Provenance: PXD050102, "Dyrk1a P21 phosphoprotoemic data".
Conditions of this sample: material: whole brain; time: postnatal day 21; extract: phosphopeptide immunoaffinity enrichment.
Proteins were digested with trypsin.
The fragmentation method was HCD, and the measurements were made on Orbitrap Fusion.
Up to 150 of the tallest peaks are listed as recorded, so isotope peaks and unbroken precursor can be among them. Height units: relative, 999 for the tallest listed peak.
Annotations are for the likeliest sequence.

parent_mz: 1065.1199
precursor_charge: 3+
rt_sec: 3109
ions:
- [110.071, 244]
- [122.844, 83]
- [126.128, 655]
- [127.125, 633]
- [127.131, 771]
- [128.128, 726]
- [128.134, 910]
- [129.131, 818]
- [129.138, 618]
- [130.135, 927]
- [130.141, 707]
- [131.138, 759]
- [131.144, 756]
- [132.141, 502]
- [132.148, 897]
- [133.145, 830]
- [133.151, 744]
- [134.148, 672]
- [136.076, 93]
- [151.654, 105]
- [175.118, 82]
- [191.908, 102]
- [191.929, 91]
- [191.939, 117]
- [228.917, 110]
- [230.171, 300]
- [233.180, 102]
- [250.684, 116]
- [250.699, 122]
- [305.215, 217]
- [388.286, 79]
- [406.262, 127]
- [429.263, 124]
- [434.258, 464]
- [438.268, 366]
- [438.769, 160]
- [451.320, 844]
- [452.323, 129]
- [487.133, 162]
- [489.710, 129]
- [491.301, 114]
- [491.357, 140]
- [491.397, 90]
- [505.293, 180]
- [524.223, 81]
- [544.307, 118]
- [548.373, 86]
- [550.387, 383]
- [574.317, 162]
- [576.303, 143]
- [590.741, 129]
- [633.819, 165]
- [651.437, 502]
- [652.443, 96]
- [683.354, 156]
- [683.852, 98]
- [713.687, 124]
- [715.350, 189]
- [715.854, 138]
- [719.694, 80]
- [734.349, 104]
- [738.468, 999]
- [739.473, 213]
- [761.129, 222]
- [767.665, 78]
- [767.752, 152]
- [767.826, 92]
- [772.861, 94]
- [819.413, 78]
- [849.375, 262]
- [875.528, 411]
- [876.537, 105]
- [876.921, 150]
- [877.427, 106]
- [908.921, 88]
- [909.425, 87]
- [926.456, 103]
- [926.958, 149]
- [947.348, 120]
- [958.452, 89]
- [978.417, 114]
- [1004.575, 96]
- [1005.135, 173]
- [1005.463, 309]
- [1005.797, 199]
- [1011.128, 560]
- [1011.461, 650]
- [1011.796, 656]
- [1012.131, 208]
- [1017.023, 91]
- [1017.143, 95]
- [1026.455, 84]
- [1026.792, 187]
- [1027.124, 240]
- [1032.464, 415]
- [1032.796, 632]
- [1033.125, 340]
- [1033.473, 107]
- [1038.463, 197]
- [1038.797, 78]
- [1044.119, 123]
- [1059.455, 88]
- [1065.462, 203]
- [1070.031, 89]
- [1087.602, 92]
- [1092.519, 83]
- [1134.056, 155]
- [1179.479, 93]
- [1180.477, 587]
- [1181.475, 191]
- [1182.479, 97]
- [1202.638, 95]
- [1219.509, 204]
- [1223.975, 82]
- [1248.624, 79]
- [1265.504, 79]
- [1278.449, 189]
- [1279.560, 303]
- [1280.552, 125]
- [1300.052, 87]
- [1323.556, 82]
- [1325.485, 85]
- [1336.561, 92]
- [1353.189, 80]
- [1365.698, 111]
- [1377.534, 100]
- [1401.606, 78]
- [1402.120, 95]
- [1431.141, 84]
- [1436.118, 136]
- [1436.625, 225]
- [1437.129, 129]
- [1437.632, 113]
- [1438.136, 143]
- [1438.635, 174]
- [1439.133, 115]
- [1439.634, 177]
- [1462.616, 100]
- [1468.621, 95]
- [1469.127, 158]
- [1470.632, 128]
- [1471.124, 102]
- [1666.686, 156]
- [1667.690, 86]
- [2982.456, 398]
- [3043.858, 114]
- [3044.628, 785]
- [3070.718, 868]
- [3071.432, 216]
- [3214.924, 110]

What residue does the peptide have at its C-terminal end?
Lysine, written K.

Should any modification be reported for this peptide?
Yes. Mods: a TMTpro tag on the N-terminus, phosphorylation on S3, carbamidomethylation on C4, oxidation on M16 and a TMTpro tag on K22.

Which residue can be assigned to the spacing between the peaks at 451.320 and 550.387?
Between the peaks lies a gap of 99.067, matching valine (V), for which the residue mass is 99.068.

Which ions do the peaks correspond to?
451.320 y1 +K[TMTpro]
550.387 y2 +V
651.437 y3 +T
738.468 y4 +S
875.528 y5 +H
438.268 y5(2+)
1004.575 y6 +E
576.303 y7(2+) +M[Oxidation]
633.819 y8(2+) +D
715.350 y9(2+) +Y
772.861 y10(2+) +D
908.921 y13(2+) +GTN
958.452 y14(2+) +V
434.258 b1 +[TMTpro]-E
505.293 b2 +A
947.348 b5 +S[Phospho]C[Carbamidomethyl]D
1278.449 b8 +ESD
1377.534 b9 +V
429.263 y5-18(2+)
1087.602 y7-64
544.307 y7-64(2+)
1202.638 y8-64
1248.624 y8-18
1365.698 y9-64
683.354 y9-64(2+)
876.921 y13-64(2+)
926.456 y14-64(2+)
574.317 b3-98
734.349 b4-98
849.375 b5-98
978.417 b6-98
1180.477 b8-98
1336.561 b10-98
1666.686 b13-98
406.262 a1
1032.464 prec-98(3+)
1059.455 prec-17(3+)
110.071 imm H
136.076 imm Y
305.215 intact tag
126.128 reporter ion
127.125 reporter ion
127.131 reporter ion
128.128 reporter ion
128.134 reporter ion
129.131 reporter ion
129.138 reporter ion
130.135 reporter ion
130.141 reporter ion
131.138 reporter ion
131.144 reporter ion
132.141 reporter ion
132.148 reporter ion
133.145 reporter ion
133.151 reporter ion
134.148 reporter ion
438.769 y5(2+)+i
452.323 y1+i
652.443 y3+i
683.852 y9-64(2+)+i
715.854 y9(2+)+i
739.473 y4+i
876.537 y5+i
877.427 y13-64(2+)+i
909.425 y13(2+)+i
926.958 y14-64(2+)+i
1032.796 prec-98(3+)+i
1033.125 prec-98(3+)+2i
1181.475 b8-98+i
1182.479 b8-98+2i
1667.690 b13-98+i

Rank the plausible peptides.
[TMTpro]-EAS[Phospho]C[Carbamidomethyl]DESDVGTNDYDM[Oxidation]EHSTVK[TMTpro]
Match confidence: high, 99%
Next best: n/a

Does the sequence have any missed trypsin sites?
No site was missed.

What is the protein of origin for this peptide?
Zinc finger and BTB domain-containing protein 18 (Zbtb18, Q9WUK6), residues 277 to 298.

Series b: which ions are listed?
b1, b2, b5, b8 and b9.

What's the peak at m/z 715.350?
The ion y9(2+) gives the peak at m/z 715.350; it corresponds to the last 9 residues (YDMEHSTVK), charge 2+.